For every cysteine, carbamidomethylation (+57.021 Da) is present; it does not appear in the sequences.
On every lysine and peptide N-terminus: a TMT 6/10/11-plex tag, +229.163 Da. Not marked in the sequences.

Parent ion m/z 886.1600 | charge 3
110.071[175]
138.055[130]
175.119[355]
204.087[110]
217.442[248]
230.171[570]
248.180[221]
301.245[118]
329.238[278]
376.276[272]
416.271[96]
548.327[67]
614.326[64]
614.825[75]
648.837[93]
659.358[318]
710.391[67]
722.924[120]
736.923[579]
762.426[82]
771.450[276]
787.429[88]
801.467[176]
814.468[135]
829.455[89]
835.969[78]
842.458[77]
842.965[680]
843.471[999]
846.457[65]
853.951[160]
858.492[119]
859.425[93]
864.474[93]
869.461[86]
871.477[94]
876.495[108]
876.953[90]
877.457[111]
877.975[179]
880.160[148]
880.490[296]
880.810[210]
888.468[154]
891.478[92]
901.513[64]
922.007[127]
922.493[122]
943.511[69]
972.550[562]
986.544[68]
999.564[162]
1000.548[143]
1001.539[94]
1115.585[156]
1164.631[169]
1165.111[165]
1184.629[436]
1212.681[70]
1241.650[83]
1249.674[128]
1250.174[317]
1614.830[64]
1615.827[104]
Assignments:
ion	m/z
y(1)	175.119
intact tag	230.171
a(1)	301.245
b(1)	329.238
b(2)	416.271
b(4)	659.358
b(9)(2+)	736.923
y(12)(2+)	771.450
y(7)	814.468
y(13)(2+)	835.969
b(11)(2+)	842.965
b(11)(2+) iso1	843.471
b(6)-H2O	869.461
y(14)-H2O(2+)	876.495
precursor-H2O(3+)	880.160
precursor-NH3(3+)	880.490
y(8)	901.513
b(13)(2+)	922.007
y(9)	972.550
b(7)	986.544
y(16)(2+)	999.564
b(8)	1115.585
y(19)(2+)	1164.631
y(11)	1184.629
Likeliest peptide: VSQDLDVEKPDASPTSLQLR [very strong]
PTMs: only the fixed ones | Molecular formula: C109[13C]8H196N28[15N]2O39 | Theoretical neutral mass: 2655.4485 Da | Precursor mass error: +3.6 ppm | Bond coverage: 10 of 19 | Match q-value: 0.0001 | Neutral mass: 2655.458 Da | Order not fixed by the main ion series: Q3-D4, L5-V7, P10-D11, P14-L19

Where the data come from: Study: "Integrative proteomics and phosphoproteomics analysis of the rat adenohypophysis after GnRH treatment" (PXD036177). Source organism: Rattus norvegicus. Conditions of this sample: material: adenohypophysis; multiplexed conditions: negative control and GnRH (gonadorelin) treated. The peptides come from proteins digested with trypsin. Spectra from Q Exactive HF, fragmentation method HCD.